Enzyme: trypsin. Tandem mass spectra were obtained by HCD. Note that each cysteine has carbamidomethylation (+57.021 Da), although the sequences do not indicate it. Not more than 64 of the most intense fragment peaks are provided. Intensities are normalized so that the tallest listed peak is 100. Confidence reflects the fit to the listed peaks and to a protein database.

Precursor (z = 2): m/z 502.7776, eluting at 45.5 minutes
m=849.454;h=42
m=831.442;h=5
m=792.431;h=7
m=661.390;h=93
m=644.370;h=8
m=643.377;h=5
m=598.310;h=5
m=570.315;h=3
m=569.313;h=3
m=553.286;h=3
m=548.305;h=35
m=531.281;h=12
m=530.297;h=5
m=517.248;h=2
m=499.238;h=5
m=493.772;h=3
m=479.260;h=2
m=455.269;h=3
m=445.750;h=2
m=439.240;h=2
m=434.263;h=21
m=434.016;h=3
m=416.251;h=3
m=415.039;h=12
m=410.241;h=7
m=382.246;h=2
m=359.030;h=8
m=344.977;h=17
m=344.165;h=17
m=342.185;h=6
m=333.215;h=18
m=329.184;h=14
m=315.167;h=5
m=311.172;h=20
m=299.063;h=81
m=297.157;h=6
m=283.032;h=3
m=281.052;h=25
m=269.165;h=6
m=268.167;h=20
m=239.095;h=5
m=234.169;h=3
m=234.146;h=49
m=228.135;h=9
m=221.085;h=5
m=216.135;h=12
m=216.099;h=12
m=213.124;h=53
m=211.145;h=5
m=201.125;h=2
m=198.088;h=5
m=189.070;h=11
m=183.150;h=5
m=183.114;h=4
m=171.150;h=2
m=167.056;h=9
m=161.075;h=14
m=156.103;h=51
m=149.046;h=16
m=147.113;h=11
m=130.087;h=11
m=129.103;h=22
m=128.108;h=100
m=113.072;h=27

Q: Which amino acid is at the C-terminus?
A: It is lysine (K).

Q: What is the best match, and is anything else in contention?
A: [+42.0106]-LGMLNTVSK
Probability: 0.99

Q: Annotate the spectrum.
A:
128.108  a1
129.103  y1-H2O
130.087  y1-NH3
147.113  y1
156.103  b1
161.075  int GM-CO
183.114  int TV-H2O
189.070  int GM
198.088  int NT-H2O
201.125  int TV
213.124  b2
216.099  int NT
216.135  y2-H2O
228.135  int LN
234.146  y2
297.157  int NTV-H2O
311.172  int LNT-H2O
315.167  int NTV
329.184  int LNT
333.215  y3
344.165  b3
416.251  y4-H2O
434.263  y4
439.240  b4-H2O
493.772  prec-H2O^2
530.297  y5-H2O
531.281  y5-NH3
548.305  y5
553.286  b5-H2O
643.377  y6-H2O
644.370  y6-NH3
661.390  y6
792.431  y7
831.442  y8-H2O
849.454  y8

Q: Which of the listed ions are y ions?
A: y1, y2, y3, y4, y5, y6, y7 and y8.